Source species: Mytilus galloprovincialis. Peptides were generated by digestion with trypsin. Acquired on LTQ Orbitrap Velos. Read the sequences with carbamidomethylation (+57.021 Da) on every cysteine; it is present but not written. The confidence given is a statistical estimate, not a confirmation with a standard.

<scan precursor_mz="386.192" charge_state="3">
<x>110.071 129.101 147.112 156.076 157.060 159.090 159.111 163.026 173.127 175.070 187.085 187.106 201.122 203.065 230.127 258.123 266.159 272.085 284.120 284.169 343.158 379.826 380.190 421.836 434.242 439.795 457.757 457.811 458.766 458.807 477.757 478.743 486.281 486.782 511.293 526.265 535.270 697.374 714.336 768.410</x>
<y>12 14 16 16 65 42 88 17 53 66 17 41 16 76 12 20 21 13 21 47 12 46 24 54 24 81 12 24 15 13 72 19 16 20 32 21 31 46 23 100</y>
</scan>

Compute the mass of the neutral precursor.
Taking the proton mass 1.00728 off the m/z and then multiplying by 3 gives 1155.554 Da.

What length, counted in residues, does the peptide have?
Length: 10 residues.

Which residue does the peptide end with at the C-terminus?
The residue is lysine (K).

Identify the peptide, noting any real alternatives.
SDSVAWNIHK
ID confidence: 0.90

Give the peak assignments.
147.112 is y1; 284.169 is y2; 511.293 is y4; 697.374 is y5; 768.410 is y6; 434.242 is y7 2+; 477.757 is y8 2+; 535.270 is y9 2+; 203.065 is b2; 129.101 is y1-H2O; 266.159 is y2-H2O; 526.265 is y9-H2O 2+; 272.085 is b3-H2O; 175.070 is a2; 380.190 is precursor-H2O 3+; 159.111 is SV-CO internal; 187.106 is SV internal; 230.127 is AW-CO internal; 258.123 is AW internal; 110.071 is Imm-H; 159.090 is Imm-W

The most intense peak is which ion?
Ion y6 is the peak at m/z 768.410: the last 6 residues (AWNIHK), charge 1+.

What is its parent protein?
Sulfinoalanine decarboxylase (MGAL_10B064223, A0A8B6FGU2), residues 325 to 334 (not unique: other genes encoding it, 4).

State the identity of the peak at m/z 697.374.
m/z 697.374: y5, the last 5 residues (WNIHK), charge 1+.